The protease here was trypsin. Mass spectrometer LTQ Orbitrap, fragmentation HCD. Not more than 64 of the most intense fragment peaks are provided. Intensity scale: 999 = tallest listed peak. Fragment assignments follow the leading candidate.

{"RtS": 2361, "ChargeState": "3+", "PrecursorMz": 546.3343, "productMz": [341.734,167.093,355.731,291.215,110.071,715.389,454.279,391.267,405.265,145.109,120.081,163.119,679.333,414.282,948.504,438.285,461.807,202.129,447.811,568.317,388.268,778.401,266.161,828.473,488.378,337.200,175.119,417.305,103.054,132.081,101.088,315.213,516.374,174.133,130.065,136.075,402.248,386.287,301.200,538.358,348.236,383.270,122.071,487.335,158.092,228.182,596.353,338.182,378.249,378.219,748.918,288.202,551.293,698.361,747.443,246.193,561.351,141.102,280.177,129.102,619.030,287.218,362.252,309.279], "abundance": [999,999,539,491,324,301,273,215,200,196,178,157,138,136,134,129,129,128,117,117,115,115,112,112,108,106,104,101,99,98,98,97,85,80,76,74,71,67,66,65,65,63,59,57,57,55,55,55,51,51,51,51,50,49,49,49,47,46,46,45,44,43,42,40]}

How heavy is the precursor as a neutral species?
Take the m/z, subtract 1.00728, multiply what remains by 3, and you get 1635.981 Da.

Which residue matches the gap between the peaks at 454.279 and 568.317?
The step is 114.038; asparagine (N) has residue mass 114.043 and matches it.

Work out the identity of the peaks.
291.215 = y1; 454.279 = y2; 568.317 = y3; 715.389 = y4; 828.473 = y5; 417.305 = b1; 516.374 = b2; 355.731 = b3++; 405.265 = b4++; 461.807 = b5++; 551.293 = y3-NH3; 698.361 = y4-NH3; 488.378 = a2; 110.071 = immonium H; 120.081 = immonium F; 136.075 = immonium Y; 145.109 = whole tag

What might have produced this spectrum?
{"[+144.1021]-K[+144.1021]VH[+57.0215]VIFNYK[+144.1021]": "90%"}

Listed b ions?
b1, b2, b3, b4 and b5.

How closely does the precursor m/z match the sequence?
The calculated m/z equals 546.3348; accordingly, the error equals -0.9 ppm.

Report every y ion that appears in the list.
y1, y2, y3, y4 and y5.